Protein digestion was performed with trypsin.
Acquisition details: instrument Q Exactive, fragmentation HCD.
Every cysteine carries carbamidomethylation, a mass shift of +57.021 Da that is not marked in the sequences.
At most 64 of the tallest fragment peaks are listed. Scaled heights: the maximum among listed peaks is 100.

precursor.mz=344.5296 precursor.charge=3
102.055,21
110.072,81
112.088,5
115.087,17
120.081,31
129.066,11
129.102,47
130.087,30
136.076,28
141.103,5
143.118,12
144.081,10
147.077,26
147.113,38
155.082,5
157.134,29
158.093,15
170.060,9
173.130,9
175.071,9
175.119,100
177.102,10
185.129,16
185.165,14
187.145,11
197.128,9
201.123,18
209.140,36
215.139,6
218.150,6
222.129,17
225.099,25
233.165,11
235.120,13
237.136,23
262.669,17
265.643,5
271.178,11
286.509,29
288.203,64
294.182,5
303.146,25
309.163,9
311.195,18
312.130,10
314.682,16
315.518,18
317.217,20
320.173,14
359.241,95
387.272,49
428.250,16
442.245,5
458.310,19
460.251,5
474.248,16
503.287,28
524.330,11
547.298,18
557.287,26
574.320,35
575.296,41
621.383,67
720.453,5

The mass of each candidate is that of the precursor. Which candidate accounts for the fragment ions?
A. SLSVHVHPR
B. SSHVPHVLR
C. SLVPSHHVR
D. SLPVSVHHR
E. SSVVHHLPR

B fits best. Matched b and y fragment ions: 2 for A, 10 for B, 2 for C, 2 for D and 2 for E.

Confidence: very high
Fragment ions: 175.119 (y1) | 288.203 (y2) | 387.272 (y3) | 524.330 (y4) | 262.669 (y4²⁺) | 621.383 (y5) | 311.195 (y5²⁺) | 720.453 (y6) | 286.509 (y7³⁺) | 315.518 (y8³⁺) | 175.071 (b2) | 312.130 (b3) | 158.093 (y1-NH3) | 271.178 (y2-NH3) | 147.077 (a2) | 110.072 (imm(H)) | 112.088 (imm(R-NH3))